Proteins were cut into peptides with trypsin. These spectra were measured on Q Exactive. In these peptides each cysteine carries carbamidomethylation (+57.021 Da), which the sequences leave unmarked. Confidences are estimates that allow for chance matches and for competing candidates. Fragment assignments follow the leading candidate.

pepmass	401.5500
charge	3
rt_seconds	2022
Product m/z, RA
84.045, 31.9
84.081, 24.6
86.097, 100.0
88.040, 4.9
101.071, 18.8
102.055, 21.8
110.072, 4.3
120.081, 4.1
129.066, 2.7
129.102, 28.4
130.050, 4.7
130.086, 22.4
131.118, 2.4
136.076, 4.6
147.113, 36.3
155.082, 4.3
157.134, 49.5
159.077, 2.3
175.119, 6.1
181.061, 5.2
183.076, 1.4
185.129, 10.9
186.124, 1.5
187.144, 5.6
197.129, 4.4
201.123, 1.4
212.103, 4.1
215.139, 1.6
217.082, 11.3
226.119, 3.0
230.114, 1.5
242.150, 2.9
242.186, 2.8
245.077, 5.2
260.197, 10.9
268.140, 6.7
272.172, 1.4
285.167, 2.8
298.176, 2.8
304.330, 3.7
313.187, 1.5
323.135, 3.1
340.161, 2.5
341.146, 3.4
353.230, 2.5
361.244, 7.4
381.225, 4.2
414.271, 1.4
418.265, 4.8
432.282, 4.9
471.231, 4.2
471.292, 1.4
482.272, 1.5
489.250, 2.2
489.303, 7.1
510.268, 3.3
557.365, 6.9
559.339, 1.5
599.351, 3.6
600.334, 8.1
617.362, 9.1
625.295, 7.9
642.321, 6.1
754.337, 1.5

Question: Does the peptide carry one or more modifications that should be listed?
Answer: No modification to report.

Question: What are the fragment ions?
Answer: y1 +K = 147.11; y2 +I = 260.20; y3 +T = 361.24; y4 +A = 432.28; b2 +QR = 285.17; b5 +LED = 642.32; y1-H2O = 129.10; y1-NH3 = 130.09; y2-H2O = 242.19; y4-H2O = 414.27; b2-NH3 = 268.14; b3-NH3 = 381.23; b4-NH3 = 510.27; b5-NH3 = 625.30; b6-NH3 = 754.34; a1 = 101.07; TI-CO internal = 187.14; TI-H2O internal = 197.13; TI internal = 215.14; ED-CO internal = 217.08; ED internal = 245.08; immonium E-H2O = 84.05; immonium K-NH3 = 84.08; immonium L/I = 86.10; immonium D = 88.04; immonium E = 102.06

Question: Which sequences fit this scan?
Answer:
#1 QRLEDEATIK (99%)